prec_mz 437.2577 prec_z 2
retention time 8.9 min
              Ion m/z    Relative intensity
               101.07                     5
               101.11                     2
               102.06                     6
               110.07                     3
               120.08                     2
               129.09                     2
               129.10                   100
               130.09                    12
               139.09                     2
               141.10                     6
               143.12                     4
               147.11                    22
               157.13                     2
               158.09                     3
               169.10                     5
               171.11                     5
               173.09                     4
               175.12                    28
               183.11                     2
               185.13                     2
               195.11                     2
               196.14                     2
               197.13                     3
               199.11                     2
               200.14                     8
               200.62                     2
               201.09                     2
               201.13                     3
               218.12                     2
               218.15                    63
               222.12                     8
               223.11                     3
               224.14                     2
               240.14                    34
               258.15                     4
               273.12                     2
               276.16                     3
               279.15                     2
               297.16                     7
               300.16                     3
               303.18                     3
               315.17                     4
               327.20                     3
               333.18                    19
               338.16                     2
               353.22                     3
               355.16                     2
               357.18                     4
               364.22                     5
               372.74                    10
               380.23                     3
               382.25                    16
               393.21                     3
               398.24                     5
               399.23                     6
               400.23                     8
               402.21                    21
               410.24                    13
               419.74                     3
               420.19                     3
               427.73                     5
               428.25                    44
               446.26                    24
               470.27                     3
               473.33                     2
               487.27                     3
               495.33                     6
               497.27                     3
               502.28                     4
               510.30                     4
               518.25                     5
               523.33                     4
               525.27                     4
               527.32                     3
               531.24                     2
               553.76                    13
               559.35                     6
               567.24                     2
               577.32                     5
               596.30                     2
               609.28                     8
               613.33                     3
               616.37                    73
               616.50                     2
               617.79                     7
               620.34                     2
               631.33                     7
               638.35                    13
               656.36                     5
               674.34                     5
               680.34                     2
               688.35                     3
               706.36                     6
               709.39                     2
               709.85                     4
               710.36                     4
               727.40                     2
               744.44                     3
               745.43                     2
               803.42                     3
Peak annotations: 101.11 -> immonium K; 102.06 -> a1; 129.10 -> y1-H2O; 130.09 -> y1-NH3; 143.12 -> int GI-CO; 147.11 -> y1; 171.11 -> int GI; 200.14 -> y2-H2O; 201.13 -> y2-NH3; 218.15 -> y2; 240.14 -> b2-H2O; 258.15 -> b2; 297.16 -> b3-H2O; 300.16 -> int IDA; 315.17 -> b3; 333.18 -> y3; 364.22 -> y7-NH3 2+; 372.74 -> y7 2+; 399.23 -> int GIID; 410.24 -> b4-H2O; 428.25 -> b4; 446.26 -> y4; 523.33 -> b5-H2O; 559.35 -> y5; 616.37 -> y6; 638.35 -> b6-H2O; 656.36 -> b6; 709.39 -> b7-H2O; 727.40 -> b7
Peptide call: EKGIIDAK
Confidence in the match: high
Elemental formula: C38H68N10O13
Calculated mass: 872.4967 Da
Precursor error: +4.7 ppm
Share of listed intensity explained: 62%
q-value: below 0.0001

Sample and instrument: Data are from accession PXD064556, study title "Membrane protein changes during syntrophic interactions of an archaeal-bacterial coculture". Species in the dataset: Nitratidesulfovibrio vulgaris str. Hildenborough and Methanococcus maripaludis S2. Stationary-phase cells pelleted, washed, sonicated in Tris; 100 µg protein reduced, alkylated and trypsin-digested by protein aggregation capture; peptides analysed by EASY nanoLC1000 with Orbitrap Exploris 480 MS/MS, label-free. Sample details: material: whole cells; medium: CCMA medium, anaerobic, 37 °C; time: stationary phase. Protein cleavage by trypsin. Acquisition: HCD on Orbitrap Exploris 480.